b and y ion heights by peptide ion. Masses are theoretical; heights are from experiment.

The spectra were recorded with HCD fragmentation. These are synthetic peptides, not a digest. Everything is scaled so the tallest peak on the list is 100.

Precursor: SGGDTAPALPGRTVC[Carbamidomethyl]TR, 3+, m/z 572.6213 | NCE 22
(145.06, 3) b2
(202.08, 2) b3
(317.11, 10) b4
(418.16, 6) b5
(473.75, 6) y8(2+)
(489.19, 16) b6
(530.29, 1) y9(2+)
(614.33, 100) y11(2+)
(649.85, 27) y12(2+)
(700.38, 25) y13(2+)
(757.89, 6) y14(2+)
(770.37, 1) b9
(786.40, 11) y15(2+)
(814.91, 2) y16(2+)

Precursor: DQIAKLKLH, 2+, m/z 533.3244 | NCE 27
(156.08, 98) y1
(244.09, 100) b2
(269.16, 22) y2
(355.24, 3) y6(2+)
(357.18, 32) b3
(397.26, 12) y3
(411.78, 26) y7(2+)
(428.21, 13) b4
(455.79, 1) b8(2+)
(475.81, 35) y8(2+)
(510.34, 26) y4
(556.31, 3) b5
(638.43, 22) y5
(669.39, 13) b6
(709.47, 59) y6
(797.49, 10) b7
(822.56, 31) y7
(910.57, 31) b8

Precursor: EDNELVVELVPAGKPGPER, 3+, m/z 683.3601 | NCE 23
(245.08, 4) b2
(359.12, 3) b3
(454.75, 23) y9(2+)
(488.16, 7) b4
(504.29, 9) y10(2+)
(555.29, 7) y5
(560.83, 8) y11(2+)
(601.25, 7) b5
(625.35, 32) y12(2+)
(674.88, 100) y13(2+)
(700.31, 6) b6
(724.42, 74) y14(2+)
(780.96, 36) y15(2+)
(845.48, 8) y16(2+)
(902.50, 10) y17(2+)
(908.49, 16) y9
(1041.51, 2) b9

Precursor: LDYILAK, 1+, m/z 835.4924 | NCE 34
(147.11, 10) y1
(218.15, 14) y2
(229.12, 10) b2
(331.23, 35) y3
(392.18, 100) b3
(444.32, 9) y4
(505.27, 39) b4
(607.38, 14) y5
(618.35, 8) b5
(689.39, 3) b6
(722.41, 2) y6